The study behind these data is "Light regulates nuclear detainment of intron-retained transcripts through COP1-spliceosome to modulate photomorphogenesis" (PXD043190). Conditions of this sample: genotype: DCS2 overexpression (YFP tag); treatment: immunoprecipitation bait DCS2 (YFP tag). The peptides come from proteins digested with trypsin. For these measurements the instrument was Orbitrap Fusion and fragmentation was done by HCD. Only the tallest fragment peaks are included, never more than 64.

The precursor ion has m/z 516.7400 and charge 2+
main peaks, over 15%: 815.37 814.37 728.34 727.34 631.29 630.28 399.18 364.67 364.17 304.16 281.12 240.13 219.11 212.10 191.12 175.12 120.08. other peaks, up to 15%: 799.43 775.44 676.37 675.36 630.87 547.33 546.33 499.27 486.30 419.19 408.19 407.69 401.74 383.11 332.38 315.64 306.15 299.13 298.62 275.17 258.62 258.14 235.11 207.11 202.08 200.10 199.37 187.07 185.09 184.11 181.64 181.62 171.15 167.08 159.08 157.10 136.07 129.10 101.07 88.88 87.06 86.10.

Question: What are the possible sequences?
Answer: AFSPNPDER (near certain, 99%)

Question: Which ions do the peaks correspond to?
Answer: [(175.12, "y1"), (304.16, "y2"), (419.19, "y3"), (258.62, "y4^2"), (630.28, "y5"), (315.64, "y5^2"), (727.34, "y6"), (364.17, "y6^2"), (814.37, "y7"), (407.69, "y7^2"), (219.11, "b2"), (306.15, "b3"), (191.12, "a2"), (157.10, "int(SP-28)"), (167.08, "int(SP-18)"), (184.11, "int(PN-28)"), (185.09, "int(SP)"), (207.11, "int(FS-28)"), (212.10, "int(PN)"), (235.11, "int(FS)"), (87.06, "immonium N"), (120.08, "immonium F")]

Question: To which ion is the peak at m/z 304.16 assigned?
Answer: m/z 304.16 is assigned as y2, that is, the last 2 residues (ER), charge 1+.

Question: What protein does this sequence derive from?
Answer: Importin beta-like SAD2 homolog (At3g59020, F4J738), residues 14 to 22 (other genes whose proteins hold it: 1).